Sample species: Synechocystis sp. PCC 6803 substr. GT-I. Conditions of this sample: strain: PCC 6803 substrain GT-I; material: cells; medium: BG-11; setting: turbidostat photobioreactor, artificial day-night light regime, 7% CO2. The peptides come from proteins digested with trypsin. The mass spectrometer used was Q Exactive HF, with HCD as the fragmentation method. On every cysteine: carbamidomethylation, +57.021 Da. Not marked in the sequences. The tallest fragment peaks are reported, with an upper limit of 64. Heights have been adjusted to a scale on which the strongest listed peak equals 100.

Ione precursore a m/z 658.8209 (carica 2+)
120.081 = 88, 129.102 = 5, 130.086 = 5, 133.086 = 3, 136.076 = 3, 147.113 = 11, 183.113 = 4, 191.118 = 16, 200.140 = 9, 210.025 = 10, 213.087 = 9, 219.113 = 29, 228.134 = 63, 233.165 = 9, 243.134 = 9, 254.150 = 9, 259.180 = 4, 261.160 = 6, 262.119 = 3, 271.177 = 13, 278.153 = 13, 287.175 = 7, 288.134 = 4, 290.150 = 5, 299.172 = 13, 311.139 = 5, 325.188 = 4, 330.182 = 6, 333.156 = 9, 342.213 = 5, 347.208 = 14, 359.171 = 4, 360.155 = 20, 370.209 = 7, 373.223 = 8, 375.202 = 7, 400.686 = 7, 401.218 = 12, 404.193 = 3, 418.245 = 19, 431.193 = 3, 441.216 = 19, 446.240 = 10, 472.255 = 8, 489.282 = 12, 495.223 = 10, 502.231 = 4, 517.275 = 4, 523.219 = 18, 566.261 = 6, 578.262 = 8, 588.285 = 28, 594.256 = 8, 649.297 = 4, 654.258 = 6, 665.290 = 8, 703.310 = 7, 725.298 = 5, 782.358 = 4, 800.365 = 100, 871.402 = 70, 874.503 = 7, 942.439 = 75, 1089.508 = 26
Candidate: GGLFAAPDFYMK [99%]
Mods: none; Elemental formula: C63H89N13O16S; Monoisotopic mass: 1315.6271 Da; Error: +0.1 ppm; Explained intensity: 78%; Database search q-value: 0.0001; Protein match: D-fructose 1,6-bisphosphatase class 2/sedoheptulose 1,7-bisphosphatase (slr2094, P73922); Protein positions: 122-133; Order taken from the database: G1-L3
Annotated peaks:
120.081 = 88 <immonium F>, 129.102 = 5 <y1-H2O>, 130.086 = 5 <y1-NH3>, 133.086 = 3 <?>, 136.076 = 3 <immonium Y>, 147.113 = 11 <y1>, 183.113 = 4 <?>, 191.118 = 16 <int(FA-CO)>, 200.140 = 9 <a3>, 210.025 = 10 <?>, 213.087 = 9 <int(PD)>, 219.113 = 29 <int(FA)>, 228.134 = 63 <b3>, 233.165 = 9 <int(LF-CO)>, 243.134 = 9 <?>, 254.150 = 9 <?>, 259.180 = 4 <?>, 261.160 = 6 <int(LF)>, 262.119 = 3 <?>, 271.177 = 13 <?>, 278.153 = 13 <y2>, 287.175 = 7 <?>, 288.134 = 4 <?>, 290.150 = 5 <int(FAA)>, 299.172 = 13 <?>, 311.139 = 5 <int(FY)>, 325.188 = 4 <?>, 330.182 = 6 <?>, 333.156 = 9 <?>, 342.213 = 5 <?>, 347.208 = 14 <a4>, 359.171 = 4 <?>, 360.155 = 20 <int(PDF)>, 370.209 = 7 <?>, 373.223 = 8 <?>, 375.202 = 7 <b4>, 400.686 = 7 <y6++>, 401.218 = 12 <?>, 404.193 = 3 <?>, 418.245 = 19 <a5>, 431.193 = 3 <int(APDF)>, 441.216 = 19 <y3>, 446.240 = 10 <b5>, 472.255 = 8 <?>, 489.282 = 12 <a6>, 495.223 = 10 <?>, 502.231 = 4 <?>, 517.275 = 4 <b6>, 523.219 = 18 <int(PDFY)>, 566.261 = 6 <?>, 578.262 = 8 <?>, 588.285 = 28 <y4>, 594.256 = 8 <?>, 649.297 = 4 <?>, 654.258 = 6 <int(PDFYM)>, 665.290 = 8 <?>, 703.310 = 7 <y5>, 725.298 = 5 <?>, 782.358 = 4 <y6-H2O>, 800.365 = 100 <y6>, 871.402 = 70 <y7>, 874.503 = 7 <?>, 942.439 = 75 <y8>, 1089.508 = 26 <y9>